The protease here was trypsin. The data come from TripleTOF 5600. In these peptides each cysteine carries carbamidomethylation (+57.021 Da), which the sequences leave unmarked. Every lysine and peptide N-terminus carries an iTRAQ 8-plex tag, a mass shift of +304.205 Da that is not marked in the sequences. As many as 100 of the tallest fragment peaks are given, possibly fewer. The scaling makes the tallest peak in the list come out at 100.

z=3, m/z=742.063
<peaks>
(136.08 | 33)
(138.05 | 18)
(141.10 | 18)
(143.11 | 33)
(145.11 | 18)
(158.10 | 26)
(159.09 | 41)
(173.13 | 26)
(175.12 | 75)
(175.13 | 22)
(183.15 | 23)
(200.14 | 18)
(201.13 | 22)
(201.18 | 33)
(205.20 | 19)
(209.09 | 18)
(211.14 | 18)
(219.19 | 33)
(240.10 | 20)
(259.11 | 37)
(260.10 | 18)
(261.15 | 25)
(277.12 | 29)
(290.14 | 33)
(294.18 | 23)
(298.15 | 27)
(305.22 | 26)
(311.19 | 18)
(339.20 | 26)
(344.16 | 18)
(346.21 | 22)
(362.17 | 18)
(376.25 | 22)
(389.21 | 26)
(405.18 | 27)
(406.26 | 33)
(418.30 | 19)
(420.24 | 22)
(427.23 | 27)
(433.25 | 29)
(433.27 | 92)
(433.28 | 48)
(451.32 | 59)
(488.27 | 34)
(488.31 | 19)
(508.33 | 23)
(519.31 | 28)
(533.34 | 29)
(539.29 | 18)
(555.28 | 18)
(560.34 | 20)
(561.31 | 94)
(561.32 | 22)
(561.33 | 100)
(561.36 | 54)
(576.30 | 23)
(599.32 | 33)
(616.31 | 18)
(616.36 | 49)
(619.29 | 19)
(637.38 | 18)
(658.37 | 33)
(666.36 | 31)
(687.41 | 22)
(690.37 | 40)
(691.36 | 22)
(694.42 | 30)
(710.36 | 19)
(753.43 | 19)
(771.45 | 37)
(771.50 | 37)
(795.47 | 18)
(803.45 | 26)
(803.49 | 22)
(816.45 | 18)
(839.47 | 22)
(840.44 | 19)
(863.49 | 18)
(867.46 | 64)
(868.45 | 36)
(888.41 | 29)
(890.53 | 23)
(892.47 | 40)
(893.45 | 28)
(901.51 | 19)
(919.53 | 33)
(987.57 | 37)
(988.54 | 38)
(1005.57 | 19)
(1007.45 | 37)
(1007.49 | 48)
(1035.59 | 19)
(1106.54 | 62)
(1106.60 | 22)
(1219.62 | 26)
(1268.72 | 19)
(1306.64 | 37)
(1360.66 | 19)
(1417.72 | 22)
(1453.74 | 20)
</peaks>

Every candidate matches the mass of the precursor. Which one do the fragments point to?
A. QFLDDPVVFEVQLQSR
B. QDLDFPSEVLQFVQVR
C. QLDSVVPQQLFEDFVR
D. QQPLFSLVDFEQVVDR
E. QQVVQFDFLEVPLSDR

The answer is QQPLFSLVDFEQVVDR, option D.

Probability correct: 99%
Marked peaks:
158.10 → y1-NH3
175.12 → y1
290.14 → y2
339.20 → internal-QPL
389.21 → y3
405.18 → internal-FEQ
433.27 → b1
488.27 → y4
533.34 → a2
561.33 → b2
599.32 → y5-NH3
658.37 → b3
771.45 → b4
901.51 → b5-NH3
987.57 → b6-H2O
988.54 → b6-NH3
1005.57 → b6
1007.49 → y8
1106.54 → y9
1219.62 → y10
1306.64 → y11
1453.74 → y12